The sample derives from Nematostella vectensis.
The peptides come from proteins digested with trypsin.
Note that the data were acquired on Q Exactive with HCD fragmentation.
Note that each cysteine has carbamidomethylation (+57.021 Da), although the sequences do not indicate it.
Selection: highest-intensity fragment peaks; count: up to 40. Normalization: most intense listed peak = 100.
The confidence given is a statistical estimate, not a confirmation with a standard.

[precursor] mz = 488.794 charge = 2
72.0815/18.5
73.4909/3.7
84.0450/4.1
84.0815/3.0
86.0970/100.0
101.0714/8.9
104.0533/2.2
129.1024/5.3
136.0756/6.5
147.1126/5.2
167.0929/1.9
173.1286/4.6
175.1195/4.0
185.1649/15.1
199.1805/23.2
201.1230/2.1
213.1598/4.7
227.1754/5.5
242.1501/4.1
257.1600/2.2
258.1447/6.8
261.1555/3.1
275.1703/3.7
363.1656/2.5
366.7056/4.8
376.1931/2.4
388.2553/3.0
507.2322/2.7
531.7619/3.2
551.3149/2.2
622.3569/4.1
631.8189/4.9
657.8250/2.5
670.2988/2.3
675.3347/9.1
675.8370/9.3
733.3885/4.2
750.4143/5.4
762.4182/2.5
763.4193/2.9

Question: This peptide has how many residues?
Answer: Its length is 8 residues.

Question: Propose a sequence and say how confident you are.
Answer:
* LLQAYIQK (0.99)

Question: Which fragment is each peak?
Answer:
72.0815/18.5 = ?
73.4909/3.7 = ?
84.0450/4.1 = imm Q-NH3
84.0815/3.0 = imm K-NH3
86.0970/100.0 = imm L/I
101.0714/8.9 = imm Q
104.0533/2.2 = ?
129.1024/5.3 = y1-H2O
136.0756/6.5 = imm Y
147.1126/5.2 = y1
167.0929/1.9 = ?
173.1286/4.6 = ?
175.1195/4.0 = ?
185.1649/15.1 = ?
199.1805/23.2 = a2
201.1230/2.1 = ?
213.1598/4.7 = ?
227.1754/5.5 = b2
242.1501/4.1 = internal LQ
257.1600/2.2 = y2-H2O
258.1447/6.8 = y2-NH3
261.1555/3.1 = ?
275.1703/3.7 = y2
363.1656/2.5 = internal QAY
366.7056/4.8 = ?
376.1931/2.4 = ?
388.2553/3.0 = y3
507.2322/2.7 = ?
531.7619/3.2 = ?
551.3149/2.2 = y4
622.3569/4.1 = y5
631.8189/4.9 = ?
657.8250/2.5 = ?
670.2988/2.3 = ?
675.3347/9.1 = ?
675.8370/9.3 = ?
733.3885/4.2 = y6-NH3
750.4143/5.4 = y6
762.4182/2.5 = ?
763.4193/2.9 = ?

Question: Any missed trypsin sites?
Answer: It has none.

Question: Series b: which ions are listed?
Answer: b2.

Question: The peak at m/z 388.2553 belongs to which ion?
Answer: m/z 388.2553 = y3; the last 3 residues (IQK), charge 1+.

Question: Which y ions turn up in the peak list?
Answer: y1, y2, y3, y4, y5 and y6.